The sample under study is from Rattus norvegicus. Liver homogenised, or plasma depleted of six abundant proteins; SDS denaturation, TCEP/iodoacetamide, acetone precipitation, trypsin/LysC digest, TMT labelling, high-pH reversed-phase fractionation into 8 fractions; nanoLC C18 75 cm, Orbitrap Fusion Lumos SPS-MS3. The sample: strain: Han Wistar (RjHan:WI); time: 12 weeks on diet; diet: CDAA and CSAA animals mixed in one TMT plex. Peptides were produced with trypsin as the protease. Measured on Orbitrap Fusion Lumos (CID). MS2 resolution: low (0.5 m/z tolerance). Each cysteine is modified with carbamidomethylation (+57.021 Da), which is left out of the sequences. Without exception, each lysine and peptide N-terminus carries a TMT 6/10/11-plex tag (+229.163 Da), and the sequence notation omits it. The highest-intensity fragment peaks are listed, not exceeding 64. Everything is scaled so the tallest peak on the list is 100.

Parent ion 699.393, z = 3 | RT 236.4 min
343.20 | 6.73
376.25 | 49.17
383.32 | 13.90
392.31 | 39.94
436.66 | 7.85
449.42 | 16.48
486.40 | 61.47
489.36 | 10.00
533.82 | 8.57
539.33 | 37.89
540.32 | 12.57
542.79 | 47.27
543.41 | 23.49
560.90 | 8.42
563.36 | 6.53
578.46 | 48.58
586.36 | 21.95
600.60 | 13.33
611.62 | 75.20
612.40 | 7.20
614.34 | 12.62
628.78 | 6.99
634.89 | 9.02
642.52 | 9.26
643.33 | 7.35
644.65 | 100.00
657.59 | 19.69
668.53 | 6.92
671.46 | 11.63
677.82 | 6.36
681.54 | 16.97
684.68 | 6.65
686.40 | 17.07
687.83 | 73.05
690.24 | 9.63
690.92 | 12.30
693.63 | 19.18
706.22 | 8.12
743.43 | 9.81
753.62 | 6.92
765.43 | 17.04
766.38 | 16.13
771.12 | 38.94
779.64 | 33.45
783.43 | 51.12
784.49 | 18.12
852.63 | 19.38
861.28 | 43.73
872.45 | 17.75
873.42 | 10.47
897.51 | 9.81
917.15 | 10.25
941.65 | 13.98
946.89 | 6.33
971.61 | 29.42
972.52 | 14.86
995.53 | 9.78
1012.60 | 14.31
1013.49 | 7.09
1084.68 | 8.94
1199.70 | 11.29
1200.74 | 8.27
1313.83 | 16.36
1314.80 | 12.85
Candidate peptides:
#1 LSALEEVIDNPFYK, probability 0.99
Chemical formula: C92[13C]8H156N18[15N]2O28
Calculated monoisotopic mass: 2095.1607 Da
Cleavages seen: 11 of 13
Specificity: one end was not made by the enzyme
Order not shown by the fragments: S2-L4
Interpreted peaks:
b1	343.20
y1	376.25
y4++	392.31
b6++	436.66
y5++	449.42
b7++	486.40
b8-H2O++	533.82
y2	539.33
y2 isotope	540.32
b8++	542.79
y7++	563.36
a4	586.36
b9++	600.60
b4	614.34
b10++	657.59
y9++	677.82
y3	686.40
prec-H2O+++	693.63
b11++	706.22
b5	743.43
y4-H2O	765.43
b12++	779.64
y4	783.43
y4 isotope	784.49
b13++	861.28
b6	872.45
b6 isotope	873.42
y5	897.51
b7	971.61
b7 isotope	972.52
y6-NH3	995.53
y6	1012.60
y6 isotope	1013.49
b8	1084.68
b9	1199.70
b9 isotope	1200.74
b10	1313.83
b10 isotope	1314.80